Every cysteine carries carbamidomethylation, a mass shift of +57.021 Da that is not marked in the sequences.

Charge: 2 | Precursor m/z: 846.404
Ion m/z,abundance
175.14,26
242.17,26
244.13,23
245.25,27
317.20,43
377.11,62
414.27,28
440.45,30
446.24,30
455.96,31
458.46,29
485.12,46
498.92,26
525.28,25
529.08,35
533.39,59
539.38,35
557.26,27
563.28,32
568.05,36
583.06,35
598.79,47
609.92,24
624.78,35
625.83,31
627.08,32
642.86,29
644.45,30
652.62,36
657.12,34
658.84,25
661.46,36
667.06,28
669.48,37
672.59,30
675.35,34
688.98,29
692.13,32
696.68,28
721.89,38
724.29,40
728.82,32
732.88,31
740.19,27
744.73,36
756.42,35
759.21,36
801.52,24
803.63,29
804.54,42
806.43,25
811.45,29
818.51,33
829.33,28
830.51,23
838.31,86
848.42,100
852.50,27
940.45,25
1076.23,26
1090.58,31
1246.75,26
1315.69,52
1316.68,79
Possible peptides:
1) YGRPGASEAEVEEAAR [confident, 99%]
Molecular formula: C70H110N22O27; Calculated monoisotopic mass: 1690.7911 Da; Share of listed intensity explained: 17%; Precursor neutral mass: 1690.793 Da; Residues whose order the peaks leave open: Y1-R3, G5-A6, S7-E8, E10-E12
Peak annotations:
y1: 175.14
y3: 317.20
b3: 377.11
y4: 446.24
y5-18: 557.26
y12(2+): 609.92
y7: 803.63
b8: 818.51
y10: 1090.58
b12: 1246.75
y13: 1315.69

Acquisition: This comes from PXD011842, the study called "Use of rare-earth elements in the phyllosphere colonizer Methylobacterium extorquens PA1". Species sampled: Methylorubrum extorquens PA1. The sample: strain: PA1; material: bacterial cells. Proteolytic enzyme: trypsin. Data were collected with HCD fragmentation on Orbitrap Fusion. Fragment masses are of low resolution, good to about 0.5 m/z.